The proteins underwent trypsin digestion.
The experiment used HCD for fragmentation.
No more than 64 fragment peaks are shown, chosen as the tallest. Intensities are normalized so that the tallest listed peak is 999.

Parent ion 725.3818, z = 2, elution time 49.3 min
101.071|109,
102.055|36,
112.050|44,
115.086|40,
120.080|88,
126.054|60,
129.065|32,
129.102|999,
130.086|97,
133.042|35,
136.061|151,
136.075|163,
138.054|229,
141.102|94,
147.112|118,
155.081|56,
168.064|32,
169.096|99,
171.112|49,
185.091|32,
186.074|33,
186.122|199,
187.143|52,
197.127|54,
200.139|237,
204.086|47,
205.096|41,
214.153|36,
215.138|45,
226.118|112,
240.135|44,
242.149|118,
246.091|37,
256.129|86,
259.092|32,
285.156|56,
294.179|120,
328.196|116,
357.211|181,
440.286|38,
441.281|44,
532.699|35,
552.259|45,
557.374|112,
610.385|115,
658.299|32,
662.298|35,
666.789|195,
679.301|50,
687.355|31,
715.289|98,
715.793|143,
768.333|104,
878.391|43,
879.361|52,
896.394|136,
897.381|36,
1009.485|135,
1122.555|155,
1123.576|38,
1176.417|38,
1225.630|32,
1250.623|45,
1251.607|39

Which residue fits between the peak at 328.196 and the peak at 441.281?
The residue mass of leucine or isoleucine (L/I) is 113.084, which matches the gap of 113.085.

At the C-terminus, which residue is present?
K, lysine.

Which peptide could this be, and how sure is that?
AKQLIQSEEEFK
ID confidence: 0.99

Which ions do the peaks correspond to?
101.071 -> imm Q, 102.055 -> imm E, 120.080 -> imm F, 129.102 -> y1-H2O, 130.086 -> y1-NH3, 147.112 -> y1, 200.139 -> b2, 294.179 -> y2, 328.196 -> b3, 441.281 -> b4, 552.259 -> y4, 768.333 -> y6, 878.391 -> y7-H2O, 879.361 -> y7-NH3, 896.394 -> y7, 1009.485 -> y8, 1122.555 -> y9, 1250.623 -> y10

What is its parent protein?
Monothiol bacilliredoxin BrxC (brxC, P39914), residues 2 to 13.

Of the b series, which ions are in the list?
b2, b3 and b4.

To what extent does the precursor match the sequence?
Since the calculated m/z is 725.3828, the error works out to -1.4 ppm.

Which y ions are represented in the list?
y1, y2, y4, y6, y7, y8, y9 and y10.